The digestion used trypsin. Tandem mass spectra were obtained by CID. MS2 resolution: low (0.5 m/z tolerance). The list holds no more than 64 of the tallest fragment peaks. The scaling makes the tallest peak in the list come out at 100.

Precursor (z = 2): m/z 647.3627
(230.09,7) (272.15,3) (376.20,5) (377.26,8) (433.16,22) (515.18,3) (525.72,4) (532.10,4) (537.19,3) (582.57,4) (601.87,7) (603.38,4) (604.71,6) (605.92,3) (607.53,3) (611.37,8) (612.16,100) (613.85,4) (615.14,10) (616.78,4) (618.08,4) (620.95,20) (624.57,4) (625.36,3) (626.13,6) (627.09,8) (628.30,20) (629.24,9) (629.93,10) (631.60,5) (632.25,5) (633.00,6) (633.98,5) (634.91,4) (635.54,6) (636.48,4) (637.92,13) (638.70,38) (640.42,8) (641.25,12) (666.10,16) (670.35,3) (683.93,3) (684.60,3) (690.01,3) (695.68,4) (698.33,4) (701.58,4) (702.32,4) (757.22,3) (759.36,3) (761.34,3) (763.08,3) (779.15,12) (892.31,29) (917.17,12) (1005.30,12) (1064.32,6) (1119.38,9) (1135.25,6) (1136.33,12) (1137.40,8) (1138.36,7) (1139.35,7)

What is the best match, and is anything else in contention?
1. (tmt)-FC(cam)ELLINR	0.99

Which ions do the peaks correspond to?
b1 at 377.26; y4 at 515.18; b2 at 537.19; y5 at 628.30; y5+i at 629.24; b3 at 666.10; y6 at 757.22; b4 at 779.15; b5 at 892.31; y7 at 917.17; b6 at 1005.30; b7 at 1119.38

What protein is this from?
Ankyrin repeat and KH domain containing 1 (Ankhd1, E9PUR0), residues 1310 to 1317; the same sequence is also encoded elsewhere (other genes: 1).

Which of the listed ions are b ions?
b1, b2, b3, b4, b5, b6 and b7.